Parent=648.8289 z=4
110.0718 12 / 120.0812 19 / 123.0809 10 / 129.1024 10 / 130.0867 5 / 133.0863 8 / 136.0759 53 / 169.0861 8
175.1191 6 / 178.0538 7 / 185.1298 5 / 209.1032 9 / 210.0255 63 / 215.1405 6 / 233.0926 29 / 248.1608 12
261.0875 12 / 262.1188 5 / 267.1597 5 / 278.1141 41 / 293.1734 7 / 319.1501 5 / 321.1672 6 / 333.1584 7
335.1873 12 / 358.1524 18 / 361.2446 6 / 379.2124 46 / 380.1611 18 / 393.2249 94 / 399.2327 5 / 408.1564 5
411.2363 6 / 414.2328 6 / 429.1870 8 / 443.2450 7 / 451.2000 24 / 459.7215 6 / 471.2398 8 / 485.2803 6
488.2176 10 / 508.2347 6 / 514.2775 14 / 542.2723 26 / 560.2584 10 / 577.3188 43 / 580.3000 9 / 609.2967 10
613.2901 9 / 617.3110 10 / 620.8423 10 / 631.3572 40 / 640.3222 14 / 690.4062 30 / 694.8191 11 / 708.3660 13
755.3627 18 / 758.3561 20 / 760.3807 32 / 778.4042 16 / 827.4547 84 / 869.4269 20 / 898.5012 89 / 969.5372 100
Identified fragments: 969.54 y9, 393.22 int(AAHL), 898.50 y8, 827.45 y7, 136.08 immonium Y, 577.32 y5, 278.11 b2, 690.41 y6, 120.08 immonium F, 358.15 int(GYH), 778.40 y14^2, 261.09 b2-17, 110.07 immonium H, 248.16 y2, 488.22 int(PDFQ), 129.10 y1-18, 609.30 b5, 209.10 int(HA), 429.19 int(GYHA), 333.16 int(NFA), 361.24 y3, 485.28 y9^2, 215.14 int(LT), 414.23 y7^2, 262.12 int(NF), 408.16 b3-17, 185.13 int(AL), 130.09 y1-17
Candidate peptides:
1. YNFALGYHAPDFQVAAHLTDLTK (90%)
Modifications: none
Precursor error: +2.2 ppm
Intensity explained: 57%
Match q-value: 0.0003
From protein: Uncharacterized protein (CHLRE_05g241950v5, A8I528)
Location: 161-183
Species: Chlamydomonas reinhardtii
Order taken from the database: Y1-N2, F3-L5, G6-A9, P10-V14, T19-D20, T22-K23

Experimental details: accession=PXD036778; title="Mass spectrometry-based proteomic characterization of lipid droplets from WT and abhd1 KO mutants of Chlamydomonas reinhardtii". The biological source of the sample is Chlamydomonas reinhardtii. The sample: material: isolated lipid droplets; treatment: nitrogen starvation; genotype: wild type. For digestion, trypsin was used. Analysis was carried out on Q Exactive HF.